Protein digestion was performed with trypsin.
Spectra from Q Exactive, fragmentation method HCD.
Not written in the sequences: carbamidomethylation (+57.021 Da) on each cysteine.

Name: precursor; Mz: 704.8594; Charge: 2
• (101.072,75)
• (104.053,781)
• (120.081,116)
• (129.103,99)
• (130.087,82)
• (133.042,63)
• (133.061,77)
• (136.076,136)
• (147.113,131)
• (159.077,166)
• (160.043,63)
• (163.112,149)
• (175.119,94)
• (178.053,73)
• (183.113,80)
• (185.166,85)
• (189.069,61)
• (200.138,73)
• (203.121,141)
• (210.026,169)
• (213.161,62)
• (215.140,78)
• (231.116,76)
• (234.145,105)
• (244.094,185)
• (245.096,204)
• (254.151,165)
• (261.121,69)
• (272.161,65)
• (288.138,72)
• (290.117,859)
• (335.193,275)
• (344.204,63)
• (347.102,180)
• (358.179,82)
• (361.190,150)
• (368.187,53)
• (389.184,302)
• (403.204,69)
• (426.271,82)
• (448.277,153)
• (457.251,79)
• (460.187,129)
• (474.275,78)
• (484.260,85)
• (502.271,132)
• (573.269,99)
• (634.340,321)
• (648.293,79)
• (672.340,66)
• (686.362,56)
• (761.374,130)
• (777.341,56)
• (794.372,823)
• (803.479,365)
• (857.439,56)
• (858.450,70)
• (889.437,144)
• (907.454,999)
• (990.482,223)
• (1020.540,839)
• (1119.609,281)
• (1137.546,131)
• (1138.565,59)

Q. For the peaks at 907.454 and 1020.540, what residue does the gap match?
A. It works out to 113.086, which fits leucine or isoleucine (L/I) (residue mass 113.084).

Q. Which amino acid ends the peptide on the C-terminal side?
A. Residue: lysine (K).

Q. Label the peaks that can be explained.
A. immonium M (104.053); y1-H2O (129.103); y1-NH3 (130.087); immonium C(cam) (133.042); y1 (147.113); b2 (159.077); VL-CO internal (185.166); GM internal (189.069); MV-CO internal (203.121); VL internal (213.161); IT internal (215.140); MV internal (231.116); y2 (234.145); GMV internal (288.138); b3 (290.117); y3 (335.193); CGE internal (347.102); a4 (361.190); b4 (389.184); y4 (448.277); LCGE internal (460.187); a5 (474.275); b5-H2O (484.260); b5 (502.271); y6 (634.340); y7-NH3 (777.341); y7 (794.372); y8 (907.454); y9 (1020.540); y10 (1119.609)

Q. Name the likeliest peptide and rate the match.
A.
  TGMVLLCGEITSK 99%

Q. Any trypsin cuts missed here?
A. Count: 0.

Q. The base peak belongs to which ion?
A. m/z 907.454 = y8; the last 8 residues (LCGEITSK), charge 1+.

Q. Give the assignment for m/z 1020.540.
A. Peak at m/z 1020.540, assigned y9: the last 9 residues (LLCGEITSK), charge 1+.

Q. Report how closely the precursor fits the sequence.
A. Against the calculated m/z of 704.8624, the error is -4.2 ppm.